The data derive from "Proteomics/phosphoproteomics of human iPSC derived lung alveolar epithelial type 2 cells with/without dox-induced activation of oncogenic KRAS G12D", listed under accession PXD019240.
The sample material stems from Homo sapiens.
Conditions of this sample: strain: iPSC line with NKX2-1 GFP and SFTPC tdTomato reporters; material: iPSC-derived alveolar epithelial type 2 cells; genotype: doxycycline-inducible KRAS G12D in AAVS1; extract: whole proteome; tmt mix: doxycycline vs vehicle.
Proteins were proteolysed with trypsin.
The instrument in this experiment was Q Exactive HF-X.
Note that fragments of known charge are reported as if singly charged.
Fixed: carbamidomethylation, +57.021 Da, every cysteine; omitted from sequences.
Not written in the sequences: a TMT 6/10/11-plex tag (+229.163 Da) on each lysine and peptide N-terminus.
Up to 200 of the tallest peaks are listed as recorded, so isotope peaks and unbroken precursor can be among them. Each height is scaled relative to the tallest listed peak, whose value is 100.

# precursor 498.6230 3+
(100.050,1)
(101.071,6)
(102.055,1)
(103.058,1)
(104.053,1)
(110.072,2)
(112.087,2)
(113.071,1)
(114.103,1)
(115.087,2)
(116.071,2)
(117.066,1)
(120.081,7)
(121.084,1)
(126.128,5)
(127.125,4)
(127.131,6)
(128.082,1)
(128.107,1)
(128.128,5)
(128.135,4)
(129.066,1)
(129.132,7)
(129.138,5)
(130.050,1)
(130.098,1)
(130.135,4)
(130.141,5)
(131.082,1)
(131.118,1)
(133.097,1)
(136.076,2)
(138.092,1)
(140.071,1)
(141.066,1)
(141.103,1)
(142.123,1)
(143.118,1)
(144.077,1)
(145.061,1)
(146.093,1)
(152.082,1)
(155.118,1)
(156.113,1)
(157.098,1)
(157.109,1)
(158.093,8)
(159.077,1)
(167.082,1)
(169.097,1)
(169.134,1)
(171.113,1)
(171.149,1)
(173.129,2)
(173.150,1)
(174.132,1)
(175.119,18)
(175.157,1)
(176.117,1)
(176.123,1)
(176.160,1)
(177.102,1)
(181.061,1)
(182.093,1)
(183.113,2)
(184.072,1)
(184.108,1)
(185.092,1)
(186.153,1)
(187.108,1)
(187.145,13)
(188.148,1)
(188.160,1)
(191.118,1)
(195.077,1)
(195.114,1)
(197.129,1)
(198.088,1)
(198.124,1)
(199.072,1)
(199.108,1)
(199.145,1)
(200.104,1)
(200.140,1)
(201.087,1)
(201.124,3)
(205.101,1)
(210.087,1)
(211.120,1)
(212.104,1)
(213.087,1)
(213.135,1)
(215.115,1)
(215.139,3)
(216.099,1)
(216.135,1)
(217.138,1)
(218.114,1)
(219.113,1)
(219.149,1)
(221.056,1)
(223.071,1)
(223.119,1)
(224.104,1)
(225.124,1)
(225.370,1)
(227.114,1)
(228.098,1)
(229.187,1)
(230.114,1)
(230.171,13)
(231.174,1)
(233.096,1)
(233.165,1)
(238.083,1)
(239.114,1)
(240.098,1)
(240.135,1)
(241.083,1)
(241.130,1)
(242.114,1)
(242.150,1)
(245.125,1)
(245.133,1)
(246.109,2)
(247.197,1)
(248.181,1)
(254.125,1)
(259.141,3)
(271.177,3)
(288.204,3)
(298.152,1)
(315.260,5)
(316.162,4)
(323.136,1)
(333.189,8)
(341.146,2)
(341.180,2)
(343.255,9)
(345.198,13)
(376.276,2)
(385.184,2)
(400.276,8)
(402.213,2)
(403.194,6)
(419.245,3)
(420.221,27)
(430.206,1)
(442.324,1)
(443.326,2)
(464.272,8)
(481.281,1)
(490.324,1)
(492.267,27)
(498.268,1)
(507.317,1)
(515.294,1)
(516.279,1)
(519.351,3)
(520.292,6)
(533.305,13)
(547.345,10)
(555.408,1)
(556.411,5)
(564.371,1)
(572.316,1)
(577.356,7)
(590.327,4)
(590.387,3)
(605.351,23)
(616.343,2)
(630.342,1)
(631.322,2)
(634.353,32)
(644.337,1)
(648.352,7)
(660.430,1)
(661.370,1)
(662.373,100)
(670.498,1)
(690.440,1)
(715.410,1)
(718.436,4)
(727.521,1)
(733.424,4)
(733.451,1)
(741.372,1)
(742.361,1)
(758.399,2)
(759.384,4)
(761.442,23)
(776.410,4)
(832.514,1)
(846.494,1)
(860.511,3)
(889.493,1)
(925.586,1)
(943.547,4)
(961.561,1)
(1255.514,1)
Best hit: IGFDVVTLSGTR
Assignment confidence: 99%
Cleavages seen: 10 of 11 | Protein match: Cancer-related nucleoside-triphosphatase (NTPCR, Q9BSD7) | Species: Homo sapiens | Measured neutral mass: 1492.847 Da | Residues the ladder does not order: G10-T11
Fragment assignments:
- imm R-NH3, 112.087
- internal SG-CO, 117.066
- imm F, 120.081
- imm F isotope, 121.084
- reporter, 126.128
- reporter, 127.125
- reporter, 127.131
- reporter, 128.128
- reporter, 128.135
- reporter, 129.132
- reporter, 129.138
- reporter, 130.135
- reporter, 130.141
- internal GT-CO, 131.082
- internal GT-H2O, 141.066
- internal SG, 145.061
- y1-H2O+, 157.109
- y1-NH3+, 158.093
- internal GT, 159.077
- internal VV-CO, 171.149
- internal VT-CO, 173.129
- internal VT-CO isotope, 174.132
- y1+, 175.119
- y1+ isotope, 176.123
- internal VT-H2O, 183.113
- internal TL-CO, 187.145
- internal TL-CO isotope, 188.148
- internal TL-H2O, 197.129
- internal VV, 199.145
- internal VT, 201.124
- internal TL, 215.139
- internal SGT-H2O, 228.098
- intact tag, 230.171
- intact tag isotope, 231.174
- internal SGT, 246.109
- y2-NH3+, 259.141
- a1+, 315.260
- y3-NH3+, 316.162
- y3+, 333.189
- b1+, 343.255
- b2+, 400.276
- y4-H2O+, 402.213
- y4-NH3+, 403.194
- y4+, 420.221
- y5-H2O+, 515.294
- y5-NH3+, 516.279
- a3+, 519.351
- y5+, 533.305
- b3+, 547.345
- y6-H2O+, 616.343
- y6+, 634.353
- b4+, 662.373
- y7-H2O+, 715.410
- y7+, 733.424
- a5+, 733.451
- b5+, 761.442
- a6+, 832.514
- b6+, 860.511
- b7-H2O+, 943.547
- b7+, 961.561